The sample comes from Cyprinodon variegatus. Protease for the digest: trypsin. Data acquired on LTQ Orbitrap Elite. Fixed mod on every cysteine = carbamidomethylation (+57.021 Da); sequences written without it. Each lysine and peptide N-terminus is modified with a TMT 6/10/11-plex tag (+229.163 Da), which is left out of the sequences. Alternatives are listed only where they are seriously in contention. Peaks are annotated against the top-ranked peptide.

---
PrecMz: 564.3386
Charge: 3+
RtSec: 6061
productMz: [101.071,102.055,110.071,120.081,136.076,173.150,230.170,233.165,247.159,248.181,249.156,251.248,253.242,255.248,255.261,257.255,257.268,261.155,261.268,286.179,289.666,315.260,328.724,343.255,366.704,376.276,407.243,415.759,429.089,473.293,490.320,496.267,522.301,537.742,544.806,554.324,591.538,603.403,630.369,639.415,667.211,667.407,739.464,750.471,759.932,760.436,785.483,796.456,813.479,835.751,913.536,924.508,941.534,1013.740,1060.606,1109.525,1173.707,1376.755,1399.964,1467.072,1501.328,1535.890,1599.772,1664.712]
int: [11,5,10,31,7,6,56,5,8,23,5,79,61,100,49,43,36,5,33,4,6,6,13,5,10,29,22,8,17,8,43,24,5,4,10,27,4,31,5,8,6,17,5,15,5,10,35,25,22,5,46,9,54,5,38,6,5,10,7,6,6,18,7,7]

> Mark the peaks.
376.276 [y1 +K]; 490.320 [y2 +N]; 603.403 [y3 +L]; 750.471 [y4 +F]; 286.179 [b3(2+) +RQG]; 813.479 [b5 +LE]; 407.243 [b5(2+)]; 941.534 [b6 +Q]; 544.806 [b7(2+) +F]; 473.293 [y2-17]; 249.156 [b2-17(2+)]; 554.324 [b3-17]; 667.407 [b4-17]; 796.456 [b5-17]; 924.508 [b6-17]; 785.483 [a5]; 913.536 [a6]; 101.071 [Q immonium]; 102.055 [E immonium]; 120.081 [F immonium]; 230.170 [whole tag]

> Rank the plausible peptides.
1. RQGLEQFLNK (99%)

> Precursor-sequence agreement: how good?
Theory gives m/z 564.3383; the error is then +0.5 ppm.

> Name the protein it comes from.
Sorting nexin-3 (A0A3Q2DL99), residues 119 to 128.